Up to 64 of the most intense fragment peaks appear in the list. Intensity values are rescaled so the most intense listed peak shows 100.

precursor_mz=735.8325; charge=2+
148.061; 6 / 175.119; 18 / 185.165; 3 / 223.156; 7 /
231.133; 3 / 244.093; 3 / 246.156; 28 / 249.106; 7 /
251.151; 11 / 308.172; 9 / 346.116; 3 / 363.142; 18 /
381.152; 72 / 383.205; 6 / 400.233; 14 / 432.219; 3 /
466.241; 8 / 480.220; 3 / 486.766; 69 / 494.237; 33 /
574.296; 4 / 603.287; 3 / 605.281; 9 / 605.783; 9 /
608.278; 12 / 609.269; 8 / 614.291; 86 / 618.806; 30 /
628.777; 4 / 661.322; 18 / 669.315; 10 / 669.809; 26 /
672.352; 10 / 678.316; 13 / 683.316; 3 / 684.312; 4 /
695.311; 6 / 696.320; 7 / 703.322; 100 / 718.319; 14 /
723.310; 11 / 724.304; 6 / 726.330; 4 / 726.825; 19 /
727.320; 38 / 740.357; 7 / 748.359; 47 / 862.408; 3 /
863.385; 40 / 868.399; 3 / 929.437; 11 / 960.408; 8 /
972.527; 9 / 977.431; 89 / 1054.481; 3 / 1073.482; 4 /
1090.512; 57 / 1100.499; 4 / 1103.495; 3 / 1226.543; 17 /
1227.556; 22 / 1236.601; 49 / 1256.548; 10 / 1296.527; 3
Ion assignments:
* 175.12 = y1
* 400.23 = y3
* 574.30 = y5
* 661.32 = y6
* 748.36 = y7
* 863.39 = y8
* 977.43 = y9
* 1090.51 = y10
* 614.29 = y11++
* 678.32 = y12++
* 244.09 = b2
* 381.15 = b3
* 494.24 = b4
* 608.28 = b5
* 723.31 = b6
* 383.21 = y3-NH3
* 960.41 = y9-NH3
* 1073.48 = y10-NH3
* 605.28 = y11-H2O++
* 605.78 = y11-NH3++
* 669.32 = y12-H2O++
* 669.81 = y12-NH3++
* 363.14 = b3-H2O
* 466.24 = a4
* 695.31 = a6
* 726.83 = prec-H2O++
* 727.32 = prec-NH3++
* 223.16 = int. HL-CO
* 251.15 = int. HL
* 480.22 = int. HLNN[+0.9840]
Candidate: DQHLNN[+0.9840]SSSSPQR, probability 0.99
Elemental formula: C57H91N21O25; Calculated monoisotopic mass: 1469.6495 Da; Bond coverage: 10 of 12; Protein match: Pericentriolar material 1 protein (PCM1, Q15154); Species: Homo sapiens; Neutral mass: 1469.650 Da; Residues whose order the peaks leave open: P11-Q12

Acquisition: The material is from Homo sapiens. Conditions of this sample: run type: fraction series; strain: Jurkat; material: cell lysate; extract: ubiquitinated peptides (COFRADIC enrichment); method: Q Exactive. The peptides result from digestion with trypsin. Fragmentation = HCD.